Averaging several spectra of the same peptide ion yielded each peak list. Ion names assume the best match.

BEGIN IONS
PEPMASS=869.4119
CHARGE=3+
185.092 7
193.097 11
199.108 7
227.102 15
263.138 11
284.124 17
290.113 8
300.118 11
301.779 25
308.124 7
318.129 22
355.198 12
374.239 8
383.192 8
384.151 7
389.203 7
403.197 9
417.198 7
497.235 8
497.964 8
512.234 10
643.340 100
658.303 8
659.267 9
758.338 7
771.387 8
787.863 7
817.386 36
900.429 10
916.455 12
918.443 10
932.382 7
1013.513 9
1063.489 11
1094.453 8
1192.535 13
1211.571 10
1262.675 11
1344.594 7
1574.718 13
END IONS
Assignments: {"y3": 374.239, "y6": 643.340, "b3": 318.129, "b4": 417.198, "b9": 918.443, "b2-H2O": 185.092, "b3-H2O": 300.118, "b7-H2O": 658.303, "b8-H2O": 771.387, "b9-H2O": 900.429, "b10-H2O": 1013.513, "a4": 389.203, "internal-PEG": 284.124, "internal-PEGV": 383.192, "internal-PGDN": 384.151, "internal-PGDNI": 497.235, "internal-PEGVE": 512.234, "internal-PEGVEM[+15.9949]": 659.267}
Peptide call: TTDVTGTIELPEGVEM[+15.9949]VM[+43.9898]PGDNIK, 60%

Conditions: The sample derives from Escherichia coli. The fragments were produced by HCD.